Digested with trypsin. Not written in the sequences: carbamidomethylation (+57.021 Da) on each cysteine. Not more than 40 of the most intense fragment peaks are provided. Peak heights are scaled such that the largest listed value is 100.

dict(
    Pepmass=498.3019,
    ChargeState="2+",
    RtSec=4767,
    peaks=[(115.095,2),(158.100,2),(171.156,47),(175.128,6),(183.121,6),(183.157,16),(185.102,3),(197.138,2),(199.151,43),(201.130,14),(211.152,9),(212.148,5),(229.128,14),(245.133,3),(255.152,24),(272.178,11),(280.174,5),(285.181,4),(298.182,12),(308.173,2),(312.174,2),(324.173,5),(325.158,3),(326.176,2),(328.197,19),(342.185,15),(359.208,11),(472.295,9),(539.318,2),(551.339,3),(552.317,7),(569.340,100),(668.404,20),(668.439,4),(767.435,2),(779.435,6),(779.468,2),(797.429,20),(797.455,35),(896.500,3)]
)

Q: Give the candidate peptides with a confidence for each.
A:
- VVEVPISPR | very high, 99%

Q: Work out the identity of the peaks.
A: 359.208 -> y3; 472.295 -> y4; 551.339 -> y5-H2O; 552.317 -> y5-NH3; 569.340 -> y5; 668.404 -> y6; 779.435 -> y7-H2O; 797.455 -> y7